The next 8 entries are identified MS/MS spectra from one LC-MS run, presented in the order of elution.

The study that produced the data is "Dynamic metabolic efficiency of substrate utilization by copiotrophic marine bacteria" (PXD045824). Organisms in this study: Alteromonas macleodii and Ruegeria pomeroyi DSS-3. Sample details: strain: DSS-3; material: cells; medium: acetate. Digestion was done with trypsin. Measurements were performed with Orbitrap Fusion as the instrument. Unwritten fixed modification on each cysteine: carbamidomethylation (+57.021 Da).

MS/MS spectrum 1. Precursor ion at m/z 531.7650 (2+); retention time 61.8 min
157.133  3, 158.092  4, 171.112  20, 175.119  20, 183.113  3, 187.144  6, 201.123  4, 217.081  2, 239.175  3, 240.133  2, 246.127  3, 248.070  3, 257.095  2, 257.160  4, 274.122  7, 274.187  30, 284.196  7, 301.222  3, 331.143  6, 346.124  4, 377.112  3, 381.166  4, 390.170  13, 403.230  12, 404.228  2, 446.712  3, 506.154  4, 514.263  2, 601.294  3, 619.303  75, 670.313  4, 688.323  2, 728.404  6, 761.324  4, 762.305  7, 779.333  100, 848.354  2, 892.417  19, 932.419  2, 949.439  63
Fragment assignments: y1-NH3 at 158.092; b2 at 171.112; y1 at 175.119; int(SE) at 217.081; int(LC-CO) at 246.127; int(CS) at 248.070; y2-NH3 at 257.160; int(LC) at 274.122; y2 at 274.187; b3 at 284.196; int(GLC) at 331.143; int(SEE) at 346.124; int(CSE) at 377.112; y6-H2O 2+ at 381.166; y6 2+ at 390.170; y3 at 403.230; y7 2+ at 446.712; int(CSEE) at 506.154; y4-H2O at 514.263; y5-H2O at 601.294; y5 at 619.303; y6-H2O at 761.324; y6-NH3 at 762.305; y6 at 779.333; y7 at 892.417; y8-NH3 at 932.419; y8 at 949.439
Call: LGLCSEEVR - very strong
PTMs: only the fixed ones
Elemental formula: C43H75N13O16S
Source protein: 4-hydroxy-tetrahydrodipicolinate synthase (dapA, Q5LMK7)
Species: Ruegeria pomeroyi
Measured neutral mass: 1061.515 Da

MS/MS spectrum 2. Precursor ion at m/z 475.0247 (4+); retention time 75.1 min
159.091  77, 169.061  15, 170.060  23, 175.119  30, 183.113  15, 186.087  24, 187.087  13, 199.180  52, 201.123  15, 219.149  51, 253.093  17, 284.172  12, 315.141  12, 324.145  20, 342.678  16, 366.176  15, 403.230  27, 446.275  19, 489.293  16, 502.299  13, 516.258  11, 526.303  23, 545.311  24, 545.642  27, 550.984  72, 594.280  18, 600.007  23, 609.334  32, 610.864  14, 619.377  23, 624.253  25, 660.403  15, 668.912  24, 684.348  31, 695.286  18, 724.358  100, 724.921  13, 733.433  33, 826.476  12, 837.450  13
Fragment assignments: y1 at 175.119; a2 at 219.149; y12 3+ at 446.275; y13 3+ at 489.293; y15 3+ at 550.984; y16 3+ at 600.007; y11-NH3 2+ at 610.864; y11 2+ at 619.377; y12-NH3 2+ at 660.403; y12 2+ at 668.912; y13-NH3 2+ at 724.921; y13 2+ at 733.433
Call: VFGQEVTIRPIAGTRPR - strong
PTMs: none
Elemental formula: C84H141N27O23
Source protein: Anthranilate synthase component 1 (trpE, Q5LRI2)
Species: Ruegeria pomeroyi
Measured neutral mass: 1896.070 Da
Likely also present: HWENGAWQVTPAMTHK (4+), giving y2 at 284.172; b2 at 324.145; y4 at 516.258; b5 at 624.253; y6 at 684.348; b6 at 695.286

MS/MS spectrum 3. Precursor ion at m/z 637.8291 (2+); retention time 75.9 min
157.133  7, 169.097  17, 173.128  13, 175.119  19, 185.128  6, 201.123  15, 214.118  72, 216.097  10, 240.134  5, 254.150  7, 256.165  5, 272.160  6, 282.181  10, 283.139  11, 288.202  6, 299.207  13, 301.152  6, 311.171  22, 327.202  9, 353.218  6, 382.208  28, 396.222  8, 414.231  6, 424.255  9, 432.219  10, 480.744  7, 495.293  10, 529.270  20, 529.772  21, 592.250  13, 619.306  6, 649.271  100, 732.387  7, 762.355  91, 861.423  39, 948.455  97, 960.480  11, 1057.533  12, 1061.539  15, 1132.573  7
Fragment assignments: int(AL-CO) at 157.133; int(LS-CO) at 173.128; y1 at 175.119; int(AL) at 185.128; int(LS) at 201.123; b3 at 214.118; int(ALS-H2O) at 254.150; int(AAL) at 256.165; int(ALS) at 272.160; a4 at 299.207; b4 at 327.202; b5-H2O at 396.222; b5 at 414.231; y4 at 432.219; b6-H2O at 495.293; y5 at 592.250; y6 at 649.271; y7 at 762.355; y8 at 861.423; y9 at 948.455; y10 at 1061.539; y11 at 1132.573
Call: AAALSVLGCGAER - very strong
PTMs: only the fixed ones
Elemental formula: C52H91N17O18S
Source protein: CaiB/BaiF family protein (SPO0264, Q5LX44)
Species: Ruegeria pomeroyi
Measured neutral mass: 1273.644 Da

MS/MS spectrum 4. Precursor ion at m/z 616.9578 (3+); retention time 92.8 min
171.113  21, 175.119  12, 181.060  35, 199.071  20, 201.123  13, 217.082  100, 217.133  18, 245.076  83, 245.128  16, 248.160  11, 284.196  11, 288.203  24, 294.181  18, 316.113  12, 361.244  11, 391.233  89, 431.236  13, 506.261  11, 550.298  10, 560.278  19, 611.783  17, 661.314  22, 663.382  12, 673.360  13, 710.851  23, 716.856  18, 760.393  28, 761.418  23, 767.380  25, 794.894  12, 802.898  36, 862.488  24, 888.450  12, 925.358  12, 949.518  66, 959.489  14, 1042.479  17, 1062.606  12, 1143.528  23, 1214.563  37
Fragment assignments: a2 at 217.082; int(PF-CO) at 217.133; b2 at 245.076; int(PF) at 245.128; y2 at 294.181; b3 at 316.113; y3 at 391.233; y4 at 506.261; y12 2+ at 716.856; y13 2+ at 767.380; y14 2+ at 802.898; b11 at 1214.563
Call: DEATGERLDNLEDPFK - strong
PTMs: none
Elemental formula: C78H121N21O31
Source protein: Succinate dehydrogenase iron-sulfur subunit (sdhB, Q5LXE7)
Species: Ruegeria pomeroyi
Measured neutral mass: 1847.852 Da
Likely also present: GSAQSGDAVLAQSLENAAR (3+), giving y1 at 175.119; y4 at 431.236; y5 at 560.278; y6 at 673.360; y7 at 760.393; y8 at 888.450; y9 at 959.489

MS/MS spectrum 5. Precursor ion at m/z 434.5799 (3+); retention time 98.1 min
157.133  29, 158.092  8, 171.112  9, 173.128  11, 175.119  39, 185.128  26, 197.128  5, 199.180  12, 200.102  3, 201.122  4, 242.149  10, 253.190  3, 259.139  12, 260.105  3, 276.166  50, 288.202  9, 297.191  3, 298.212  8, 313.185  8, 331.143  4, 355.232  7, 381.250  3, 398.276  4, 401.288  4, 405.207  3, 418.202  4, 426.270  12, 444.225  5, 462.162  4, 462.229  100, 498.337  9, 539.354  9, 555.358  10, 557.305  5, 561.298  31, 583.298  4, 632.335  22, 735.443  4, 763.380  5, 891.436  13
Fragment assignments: a2 at 157.133; y1-NH3 at 158.092; int(LG) at 171.112; y1 at 175.119; b2 at 185.128; int(LGA) at 242.149; y2-NH3 at 259.139; int(GAM) at 260.105; y2 at 276.166; b3 at 298.212; int(GAMA) at 331.143; int(ILGA) at 355.232; y3 at 405.207; y4 at 462.229; b6 at 539.354; y5 at 561.298; y6 at 632.335; y7 at 763.380; y9 at 891.436
Call: ALILGAMAVGETR - very strong
PTMs: none
Elemental formula: C56H100N16O17S
Source protein: 3-phosphoshikimate 1-carboxyvinyltransferase (aroA, Q5LLK7)
Species: Ruegeria pomeroyi
Measured neutral mass: 1300.718 Da

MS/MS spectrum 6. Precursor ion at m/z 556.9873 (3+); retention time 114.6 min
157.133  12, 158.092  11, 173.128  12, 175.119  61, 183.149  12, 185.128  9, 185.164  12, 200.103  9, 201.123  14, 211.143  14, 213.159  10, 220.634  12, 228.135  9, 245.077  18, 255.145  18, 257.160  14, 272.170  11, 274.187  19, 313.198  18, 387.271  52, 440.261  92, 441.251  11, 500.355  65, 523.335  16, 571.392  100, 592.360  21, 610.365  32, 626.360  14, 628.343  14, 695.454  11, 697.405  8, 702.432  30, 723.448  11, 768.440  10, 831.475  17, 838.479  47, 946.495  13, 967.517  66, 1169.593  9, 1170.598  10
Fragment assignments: int(AI-CO) at 157.133; y1-NH3 at 158.092; int(IS-CO) at 173.128; y1 at 175.119; int(PI-CO) at 183.149; int(AI) at 185.128; int(LV-CO) at 185.164; int(IS) at 201.123; int(PI) at 211.143; int(LV) at 213.159; int(DE) at 245.077; y2-NH3 at 257.160; y2 at 274.187; b3 at 313.198; y3 at 387.271; y4 at 500.355; b5 at 523.335; y5 at 571.392; b6-H2O at 592.360; b6 at 610.365; a7 at 695.454; y6 at 702.432; b7 at 723.448; y7 at 831.475; b8 at 838.479; y8 at 946.495; b9 at 967.517; b11 at 1169.593; b11 isotope at 1170.598
Call: GVRPISLDEMAILVR - very strong
PTMs: none
Elemental formula: C73H129N21O21S
Source protein: DNA 3'-5' helicase (SPO1174, Q5LU84)
Species: Ruegeria pomeroyi
Measured neutral mass: 1667.940 Da

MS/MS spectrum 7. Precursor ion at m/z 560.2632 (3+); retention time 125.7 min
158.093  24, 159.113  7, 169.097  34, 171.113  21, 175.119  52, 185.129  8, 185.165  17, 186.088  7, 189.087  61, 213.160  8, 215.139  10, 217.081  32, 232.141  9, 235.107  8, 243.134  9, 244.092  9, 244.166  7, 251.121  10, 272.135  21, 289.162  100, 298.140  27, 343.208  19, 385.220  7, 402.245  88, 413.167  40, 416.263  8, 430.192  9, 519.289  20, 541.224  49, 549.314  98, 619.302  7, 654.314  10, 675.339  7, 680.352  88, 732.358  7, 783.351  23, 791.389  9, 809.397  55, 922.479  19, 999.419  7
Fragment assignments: y1-NH3 at 158.093; int(PA) at 169.097; int(LG) at 171.113; y1 at 175.119; a2 at 189.087; int(LE-CO) at 215.139; b2 at 217.081; y2 at 232.141; int(LE) at 243.134; int(DQ) at 244.092; y3-NH3 at 272.135; y3 at 289.162; int(PAE) at 298.140; y4-NH3 at 385.220; y4 at 402.245; int(PAED) at 413.167; int(PAEDQ) at 541.224; y5 at 549.314; y6 at 680.352; y7-H2O at 791.389; y7 at 809.397; y8 at 922.479; b9 at 999.419
Call: DTPAEDQLEMFLGGR - very strong
PTMs: none
Elemental formula: C71H111N19O26S
Source protein: PhoH-like protein (SPOA0006, Q5LLK3)
Species: Ruegeria pomeroyi
Measured neutral mass: 1677.768 Da

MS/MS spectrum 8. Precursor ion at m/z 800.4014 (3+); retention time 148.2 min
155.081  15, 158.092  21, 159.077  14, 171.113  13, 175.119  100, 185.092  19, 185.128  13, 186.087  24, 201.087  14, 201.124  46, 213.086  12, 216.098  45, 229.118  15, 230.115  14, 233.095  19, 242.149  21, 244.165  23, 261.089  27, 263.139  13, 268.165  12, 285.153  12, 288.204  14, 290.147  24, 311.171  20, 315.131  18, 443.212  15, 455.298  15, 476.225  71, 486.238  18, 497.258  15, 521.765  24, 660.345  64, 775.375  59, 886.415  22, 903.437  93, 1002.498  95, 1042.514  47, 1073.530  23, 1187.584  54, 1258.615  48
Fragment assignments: y1-NH3 at 158.092; int(GT) at 159.077; int(AV) at 171.113; y1 at 175.119; int(AL) at 185.128; int(AN) at 186.087; int(EA) at 201.087; int(TV) at 201.124; int(AGT) at 230.115; int(GAL) at 242.149; y2 at 290.147; int(QDA) at 315.131; y7-H2O 2+ at 443.212; y3 at 476.225; int(DAIW) at 486.238; y5 at 660.345; y6 at 775.375; y7-NH3 at 886.415; y7 at 903.437; y8 at 1002.498; b13 at 1042.514; y9 at 1073.530; y10 at 1187.584; y11 at 1258.615
Call: GSGEAGTVGALAAVANAVQDAIWDR - strong
PTMs: none
Elemental formula: C102H163N31O36
Source protein: Xanthine dehydrogenase family protein, large subunit (SPO3019, Q5LP33)
Species: Ruegeria pomeroyi
Measured neutral mass: 2398.182 Da